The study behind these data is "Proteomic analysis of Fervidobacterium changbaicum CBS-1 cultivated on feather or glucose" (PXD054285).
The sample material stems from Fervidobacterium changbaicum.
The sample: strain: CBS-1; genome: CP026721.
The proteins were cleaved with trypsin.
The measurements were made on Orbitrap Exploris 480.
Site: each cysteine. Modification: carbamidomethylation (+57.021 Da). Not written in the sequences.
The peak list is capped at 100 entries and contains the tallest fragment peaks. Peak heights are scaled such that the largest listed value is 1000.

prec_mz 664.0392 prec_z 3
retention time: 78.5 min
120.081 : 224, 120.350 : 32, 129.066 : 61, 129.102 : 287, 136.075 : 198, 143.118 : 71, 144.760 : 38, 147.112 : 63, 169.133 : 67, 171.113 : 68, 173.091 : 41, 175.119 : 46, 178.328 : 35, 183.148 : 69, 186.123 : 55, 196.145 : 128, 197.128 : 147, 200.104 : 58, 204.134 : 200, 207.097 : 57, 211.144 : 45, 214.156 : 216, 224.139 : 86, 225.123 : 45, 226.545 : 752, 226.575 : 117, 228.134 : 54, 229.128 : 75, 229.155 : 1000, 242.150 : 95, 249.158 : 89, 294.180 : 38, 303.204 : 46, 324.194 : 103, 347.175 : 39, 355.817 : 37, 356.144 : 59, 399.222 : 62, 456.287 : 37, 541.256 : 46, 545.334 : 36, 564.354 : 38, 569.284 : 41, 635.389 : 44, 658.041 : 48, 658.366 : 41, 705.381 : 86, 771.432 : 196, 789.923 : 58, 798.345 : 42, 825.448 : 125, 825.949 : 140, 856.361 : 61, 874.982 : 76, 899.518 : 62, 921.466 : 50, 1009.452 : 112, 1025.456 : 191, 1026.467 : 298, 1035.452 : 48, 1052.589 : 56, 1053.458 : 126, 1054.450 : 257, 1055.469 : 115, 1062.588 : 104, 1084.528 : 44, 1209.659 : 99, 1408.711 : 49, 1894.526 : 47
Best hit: QIVAGIAQFYKPEELVGK
Probability correct: 99%
Modified residues: none | Theoretical neutral mass: 1989.0935 Da | Backbone bonds with an ion: 11 of 17 | Measured neutral mass: 1989.096 Da | Order not fixed by the main ion series: Q1-I2, G5-Q8, P12-E13, E14-L15
Annotated peaks:
ion	m/z
Imm-F	120.081
y1-H2O+	129.102
Imm-Y	136.075
y1+	147.112
y2-H2O+	186.123
y2+	204.134
a2+	214.156
b2-H2O+	224.139
b2-NH3+	225.123
internal-VAG	228.134
b2+	242.150
y3+	303.204
b3-NH3+	324.194
internal-PEE	356.144
internal-ELVG	399.222
y5+	545.334
b6-H2O+	564.354
b7-H2O+	635.389
prec-H2O+++	658.041
prec-NH3+++	658.366
y7+	771.432
y14++	789.923
y15++	825.448
y15++ iso1	825.949
y16++	874.982
y8+	899.518
y9+	1062.588
y10+	1209.659